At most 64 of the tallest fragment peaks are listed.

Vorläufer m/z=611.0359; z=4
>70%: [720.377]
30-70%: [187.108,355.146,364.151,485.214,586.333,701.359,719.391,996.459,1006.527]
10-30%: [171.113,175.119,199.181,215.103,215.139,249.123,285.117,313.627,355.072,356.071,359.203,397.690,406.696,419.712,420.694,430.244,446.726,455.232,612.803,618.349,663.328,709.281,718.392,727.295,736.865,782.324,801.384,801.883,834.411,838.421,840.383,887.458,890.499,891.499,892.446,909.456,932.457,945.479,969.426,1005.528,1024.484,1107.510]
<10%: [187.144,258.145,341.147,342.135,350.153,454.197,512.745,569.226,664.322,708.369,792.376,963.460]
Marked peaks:
171.113,VA internal
175.119,y1
187.144,TI-28 internal
215.139,TI internal
249.123,FT internal
285.117,b4^2
313.627,b5^2
355.146,b6-18^2
359.203,y3
364.151,b6^2
419.712,y8^2
420.694,b7^2
430.244,y4
454.197,b3
455.232,y9^2
485.214,b8^2
512.745,y10^2
569.226,b4
586.333,y6
612.803,y12^2
663.328,y13^2
701.359,y7
709.281,b6-18
727.295,b6
736.865,y14^2
792.376,y15-18^2
801.384,y15^2
801.883,y15^2 iso1
838.421,y8
840.383,b7
909.456,y9
969.426,b8
1024.484,y10
Call: RC[Carbamidomethyl]HDGTIEFTSIDAHN[Deamidated]GVAPSR
Confidence: secure
Calculated monoisotopic mass: 2440.1190 Da
Matched intensity: 52%
Backbone bonds with an ion: 16 of 21
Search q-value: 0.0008
Species: Homo sapiens
Order taken from the database: R1-H3, S11-I12, G17-V18, P20-S21

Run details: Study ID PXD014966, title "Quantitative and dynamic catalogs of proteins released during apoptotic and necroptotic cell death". Sample from Homo sapiens. Conditions of this sample: time: 7 h; method: label-free. Enzyme: trypsin. Fragmented using HCD.